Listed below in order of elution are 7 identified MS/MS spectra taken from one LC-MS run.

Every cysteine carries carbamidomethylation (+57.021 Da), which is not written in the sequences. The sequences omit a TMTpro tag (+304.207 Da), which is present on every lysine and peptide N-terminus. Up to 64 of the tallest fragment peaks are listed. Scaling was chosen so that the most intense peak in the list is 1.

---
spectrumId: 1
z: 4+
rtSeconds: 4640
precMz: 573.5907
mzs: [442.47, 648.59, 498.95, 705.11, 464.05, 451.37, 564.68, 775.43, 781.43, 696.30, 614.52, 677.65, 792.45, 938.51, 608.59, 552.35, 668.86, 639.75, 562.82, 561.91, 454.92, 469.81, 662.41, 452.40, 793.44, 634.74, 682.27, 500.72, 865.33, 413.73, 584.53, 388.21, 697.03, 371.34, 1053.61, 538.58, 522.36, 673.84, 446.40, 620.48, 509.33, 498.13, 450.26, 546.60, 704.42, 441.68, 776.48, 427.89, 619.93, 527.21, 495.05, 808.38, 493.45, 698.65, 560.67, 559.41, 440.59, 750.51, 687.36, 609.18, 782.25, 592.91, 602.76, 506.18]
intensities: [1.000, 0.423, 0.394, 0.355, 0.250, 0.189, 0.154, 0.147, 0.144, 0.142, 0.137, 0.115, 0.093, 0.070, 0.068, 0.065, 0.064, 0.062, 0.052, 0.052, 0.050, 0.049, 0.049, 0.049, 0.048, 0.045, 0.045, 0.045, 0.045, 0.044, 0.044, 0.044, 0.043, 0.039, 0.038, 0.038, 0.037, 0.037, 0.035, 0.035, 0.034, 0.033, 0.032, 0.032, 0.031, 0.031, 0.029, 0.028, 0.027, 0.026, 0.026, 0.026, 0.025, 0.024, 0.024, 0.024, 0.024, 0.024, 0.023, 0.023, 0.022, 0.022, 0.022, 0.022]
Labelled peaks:
y1 +K: 451.37
y2++ +K: 442.47
y3++ +I: 498.95
y6++ +DNQ: 677.65
b3 +ELD: 662.41
b4 +L: 775.43
b5 +Y: 938.51
b6 +D: 1053.61
b8++ +NQ: 648.59
b9++ +I: 705.11
b9-H2O++ or b9-NH3++: 696.30
y1 isotope: 452.40
b4 isotope: 776.48
Candidate: ELDLYDNQIKK
Estimated probability: 0.99
Modifications: only the fixed ones | Explained intensity: 55%

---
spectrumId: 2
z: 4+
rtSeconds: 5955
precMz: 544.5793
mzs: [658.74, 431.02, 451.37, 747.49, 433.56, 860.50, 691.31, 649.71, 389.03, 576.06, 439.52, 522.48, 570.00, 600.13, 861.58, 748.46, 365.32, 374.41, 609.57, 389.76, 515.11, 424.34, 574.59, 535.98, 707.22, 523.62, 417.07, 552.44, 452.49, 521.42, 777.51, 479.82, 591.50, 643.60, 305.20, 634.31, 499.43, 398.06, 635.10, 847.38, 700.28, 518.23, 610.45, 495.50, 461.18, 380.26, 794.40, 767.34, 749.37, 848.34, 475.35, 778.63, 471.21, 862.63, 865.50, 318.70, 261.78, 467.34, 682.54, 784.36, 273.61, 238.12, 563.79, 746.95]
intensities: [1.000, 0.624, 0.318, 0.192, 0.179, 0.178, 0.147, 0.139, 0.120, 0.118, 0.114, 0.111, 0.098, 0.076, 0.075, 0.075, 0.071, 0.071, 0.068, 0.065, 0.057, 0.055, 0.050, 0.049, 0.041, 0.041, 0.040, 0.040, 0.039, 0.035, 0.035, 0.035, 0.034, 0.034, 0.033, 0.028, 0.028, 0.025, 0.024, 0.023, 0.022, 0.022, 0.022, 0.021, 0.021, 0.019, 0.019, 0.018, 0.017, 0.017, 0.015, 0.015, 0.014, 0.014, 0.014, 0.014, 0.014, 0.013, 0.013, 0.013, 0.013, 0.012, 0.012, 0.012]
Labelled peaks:
y1 +K: 451.37
y2 +A: 522.48
y3 +S: 609.57
y5 +PA: 777.51
y9++: 574.59
y11++ +PA: 658.74
b5: 747.49
b6 +L: 860.50
b6++: 431.02
b11++: 643.60
y11-H2O++: 649.71
b12-H2O++: 691.31
y1 isotope: 452.49
y2 isotope: 523.62
y3 isotope: 610.45
y5 isotope: 778.63
b6 isotope: 861.58
Candidate: LGASNLPAGISLPASAK
Estimated probability: 0.99
Modifications: only the fixed ones | Explained intensity: 62%

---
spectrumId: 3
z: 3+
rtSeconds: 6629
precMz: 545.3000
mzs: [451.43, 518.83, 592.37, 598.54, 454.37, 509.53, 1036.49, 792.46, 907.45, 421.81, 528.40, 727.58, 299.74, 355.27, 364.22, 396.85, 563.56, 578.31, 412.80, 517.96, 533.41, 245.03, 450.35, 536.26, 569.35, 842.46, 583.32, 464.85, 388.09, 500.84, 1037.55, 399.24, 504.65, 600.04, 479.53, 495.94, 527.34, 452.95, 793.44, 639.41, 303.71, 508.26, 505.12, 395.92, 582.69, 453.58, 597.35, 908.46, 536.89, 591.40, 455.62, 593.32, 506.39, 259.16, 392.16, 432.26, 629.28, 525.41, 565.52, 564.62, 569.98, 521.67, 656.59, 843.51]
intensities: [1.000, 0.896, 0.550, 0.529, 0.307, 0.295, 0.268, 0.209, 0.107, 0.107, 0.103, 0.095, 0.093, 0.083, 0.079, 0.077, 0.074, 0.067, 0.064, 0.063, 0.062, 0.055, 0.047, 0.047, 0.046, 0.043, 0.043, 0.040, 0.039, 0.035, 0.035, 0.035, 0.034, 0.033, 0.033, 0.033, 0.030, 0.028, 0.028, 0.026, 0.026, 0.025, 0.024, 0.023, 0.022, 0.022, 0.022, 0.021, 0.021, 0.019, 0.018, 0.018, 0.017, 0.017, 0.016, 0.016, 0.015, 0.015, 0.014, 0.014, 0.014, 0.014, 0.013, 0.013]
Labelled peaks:
y1 +K: 451.43
y2 +F: 598.54
y2++: 299.74
y3 +E: 727.58
y4 +D: 842.46
y4++: 421.81
y6++ +PW: 563.56
b2 +GF: 509.53
b4 +PW: 792.46
b4++: 396.85
b5 +D: 907.45
b5++: 454.37
b6 +E: 1036.49
b6++: 518.83
b7++ +F: 592.37
b4 isotope: 793.44
y4 isotope: 843.51
b5 isotope: 908.46
b6 isotope: 1037.55
Candidate: GFPWDEFK
Estimated probability: 0.95
Modifications: only the fixed ones | Explained intensity: 76%

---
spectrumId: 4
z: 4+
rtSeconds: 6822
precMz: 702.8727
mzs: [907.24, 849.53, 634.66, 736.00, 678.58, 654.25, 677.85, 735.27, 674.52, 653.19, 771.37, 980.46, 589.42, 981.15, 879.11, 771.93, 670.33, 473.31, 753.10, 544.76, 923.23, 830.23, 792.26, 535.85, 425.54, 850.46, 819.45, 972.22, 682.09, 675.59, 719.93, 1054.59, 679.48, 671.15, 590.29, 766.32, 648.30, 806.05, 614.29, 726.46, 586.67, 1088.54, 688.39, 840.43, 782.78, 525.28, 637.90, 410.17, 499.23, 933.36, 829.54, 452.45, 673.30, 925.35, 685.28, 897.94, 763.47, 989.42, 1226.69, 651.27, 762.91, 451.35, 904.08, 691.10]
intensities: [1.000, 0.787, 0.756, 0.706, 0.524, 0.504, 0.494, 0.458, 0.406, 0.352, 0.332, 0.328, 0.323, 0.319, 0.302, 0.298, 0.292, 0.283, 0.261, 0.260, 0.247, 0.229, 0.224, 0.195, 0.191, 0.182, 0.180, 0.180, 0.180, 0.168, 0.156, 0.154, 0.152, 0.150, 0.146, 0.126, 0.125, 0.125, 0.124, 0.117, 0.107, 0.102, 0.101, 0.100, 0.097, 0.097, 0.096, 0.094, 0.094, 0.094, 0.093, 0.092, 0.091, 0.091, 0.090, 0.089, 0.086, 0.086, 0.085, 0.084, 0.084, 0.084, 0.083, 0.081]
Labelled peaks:
y5: 651.27
y8++ +PSK: 634.66
y9++ +S: 677.85
y10++ +D: 735.27
y11++ +L: 792.26
y13++ +DD: 907.24
y14++ +F: 980.46
y14+++: 654.25
b4: 589.42
b9: 1226.69
b10++ +L: 670.33
b12++ +DS: 771.37
b6 or y12++: 849.53
b4 isotope: 590.29
Candidate: GIGGIFFDDLDSPSKEEAFR
Estimated probability: 0.90
Modifications: only the fixed ones | Explained intensity: 40%

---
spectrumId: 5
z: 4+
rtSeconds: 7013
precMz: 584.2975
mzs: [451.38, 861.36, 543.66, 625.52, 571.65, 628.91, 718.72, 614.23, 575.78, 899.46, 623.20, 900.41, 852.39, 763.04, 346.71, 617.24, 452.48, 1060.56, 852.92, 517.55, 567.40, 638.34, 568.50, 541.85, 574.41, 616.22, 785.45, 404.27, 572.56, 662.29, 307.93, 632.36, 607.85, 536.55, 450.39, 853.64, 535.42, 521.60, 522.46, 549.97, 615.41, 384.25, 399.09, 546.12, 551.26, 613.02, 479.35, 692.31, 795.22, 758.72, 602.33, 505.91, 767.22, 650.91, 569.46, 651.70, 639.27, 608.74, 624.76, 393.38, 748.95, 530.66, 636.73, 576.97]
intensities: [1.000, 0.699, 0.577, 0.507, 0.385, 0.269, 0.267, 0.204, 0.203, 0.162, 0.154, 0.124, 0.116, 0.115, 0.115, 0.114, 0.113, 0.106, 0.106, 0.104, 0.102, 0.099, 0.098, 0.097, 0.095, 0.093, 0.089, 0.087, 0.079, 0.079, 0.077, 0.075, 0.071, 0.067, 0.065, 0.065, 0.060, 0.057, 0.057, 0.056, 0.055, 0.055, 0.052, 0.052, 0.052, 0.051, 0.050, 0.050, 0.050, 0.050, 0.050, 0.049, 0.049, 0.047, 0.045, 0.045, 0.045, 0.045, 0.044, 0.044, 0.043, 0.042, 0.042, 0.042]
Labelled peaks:
y1 +K: 451.38
y2 +Y: 614.23
y7++: 625.52
y8++ +W: 718.72
b1 +V: 404.27
b2 +F: 551.26
b3 +S: 638.34
b4 +F: 785.45
b5 +N: 899.46
b11++: 861.36
y6++ or b6++: 543.66
y1 isotope: 452.48
y2 isotope: 615.41
b3 isotope: 639.27
Candidate: VFSFNWYEDNNYK
Estimated probability: 0.99
Modifications: only the fixed ones | Explained intensity: 49%

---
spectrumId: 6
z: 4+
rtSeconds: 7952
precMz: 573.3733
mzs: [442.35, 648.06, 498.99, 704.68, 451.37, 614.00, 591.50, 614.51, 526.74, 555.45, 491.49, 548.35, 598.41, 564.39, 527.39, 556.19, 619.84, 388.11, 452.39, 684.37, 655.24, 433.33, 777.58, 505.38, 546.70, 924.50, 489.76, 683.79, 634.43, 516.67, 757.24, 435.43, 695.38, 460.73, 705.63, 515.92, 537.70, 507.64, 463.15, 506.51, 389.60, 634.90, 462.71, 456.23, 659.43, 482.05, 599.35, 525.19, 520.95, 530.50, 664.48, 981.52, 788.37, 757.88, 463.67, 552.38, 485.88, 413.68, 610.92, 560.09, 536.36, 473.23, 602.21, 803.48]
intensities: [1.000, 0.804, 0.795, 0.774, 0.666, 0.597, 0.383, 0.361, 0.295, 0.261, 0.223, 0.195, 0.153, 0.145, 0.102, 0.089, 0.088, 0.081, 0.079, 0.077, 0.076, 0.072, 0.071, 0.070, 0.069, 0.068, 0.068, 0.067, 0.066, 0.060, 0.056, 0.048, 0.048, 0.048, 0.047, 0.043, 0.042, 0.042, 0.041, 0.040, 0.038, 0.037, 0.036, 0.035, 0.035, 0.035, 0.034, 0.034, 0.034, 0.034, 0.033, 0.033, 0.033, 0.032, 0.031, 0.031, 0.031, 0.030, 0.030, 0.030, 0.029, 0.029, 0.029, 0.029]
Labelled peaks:
y1 +K: 451.37
y2++ +K: 442.35
y3++ +L: 498.99
y4++ +I: 555.45
y5++ +E: 619.84
b3 +LFV: 664.48
b4 +L: 777.58
b5 +F: 924.50
b6 +G: 981.52
b6++: 491.49
b7++ +A: 526.74
b8++ +E: 591.50
b9++ +I: 648.06
b10++ +L: 704.68
y1 isotope: 452.39
Candidate: LFVLFGAEILKK
Estimated probability: 0.99
Modifications: only the fixed ones | Explained intensity: 61%

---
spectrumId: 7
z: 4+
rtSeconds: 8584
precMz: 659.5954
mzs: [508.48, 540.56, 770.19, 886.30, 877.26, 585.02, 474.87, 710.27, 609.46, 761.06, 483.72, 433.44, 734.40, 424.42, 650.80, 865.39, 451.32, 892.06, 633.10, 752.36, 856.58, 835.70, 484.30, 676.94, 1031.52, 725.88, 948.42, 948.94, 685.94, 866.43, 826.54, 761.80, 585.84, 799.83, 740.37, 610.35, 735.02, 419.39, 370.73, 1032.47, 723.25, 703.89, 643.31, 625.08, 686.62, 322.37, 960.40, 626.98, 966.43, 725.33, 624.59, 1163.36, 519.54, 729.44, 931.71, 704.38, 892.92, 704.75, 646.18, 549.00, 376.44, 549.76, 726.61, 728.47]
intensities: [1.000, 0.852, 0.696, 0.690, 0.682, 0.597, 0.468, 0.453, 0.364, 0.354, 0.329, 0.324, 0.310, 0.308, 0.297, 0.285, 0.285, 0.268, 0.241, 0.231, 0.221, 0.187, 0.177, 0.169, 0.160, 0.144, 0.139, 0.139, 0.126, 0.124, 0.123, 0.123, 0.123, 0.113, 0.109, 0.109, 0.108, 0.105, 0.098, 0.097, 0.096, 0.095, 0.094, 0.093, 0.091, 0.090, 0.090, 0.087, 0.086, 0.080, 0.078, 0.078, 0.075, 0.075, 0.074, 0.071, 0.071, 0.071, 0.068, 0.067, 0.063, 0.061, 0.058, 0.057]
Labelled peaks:
y1 +K: 451.32
y2 +G: 508.48
y3 +T: 609.46
y4 +M: 740.37
y4++: 370.73
y7++ +LAL: 519.54
y12++: 770.19
y13++ +M: 835.70
y14++ +T: 886.30
b1 +A: 376.44
b4 +DCT: 752.36
b5 +I: 865.39
b6 +T: 966.43
b8++ +MA: 585.02
b10++ +DS: 685.94
b12++ +DL: 799.83
b13++ +L: 856.58
b14++ +A: 892.06
b15++ +L: 948.94
y9-H2O++: 624.59
y11-H2O++: 725.33
y1-H2O or b5++: 433.44
y10++ or b10-H2O++: 676.94
y3 isotope: 610.35
b5 isotope: 866.43
Candidate: ADCTITMADSDLLALMTGK
Estimated probability: 0.99
Modifications: only the fixed ones | Explained intensity: 48%

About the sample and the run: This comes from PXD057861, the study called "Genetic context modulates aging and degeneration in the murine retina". Sampled organism(s): Mus musculus. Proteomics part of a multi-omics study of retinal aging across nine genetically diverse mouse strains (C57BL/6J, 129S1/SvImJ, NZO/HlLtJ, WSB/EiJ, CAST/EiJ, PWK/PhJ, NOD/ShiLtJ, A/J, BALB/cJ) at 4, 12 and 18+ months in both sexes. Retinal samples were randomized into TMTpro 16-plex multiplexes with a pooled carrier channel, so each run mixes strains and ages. Sample conditions: material: retina; mixed conditions: nine mouse strains at 4, 12 and 18 months, both sexes, plus pooled carrier channel. Protein cleavage by trypsin. For these measurements the instrument was Orbitrap Eclipse and fragmentation was done by CID. Low-resolution MS/MS; allow 0.5 m/z on fragment masses.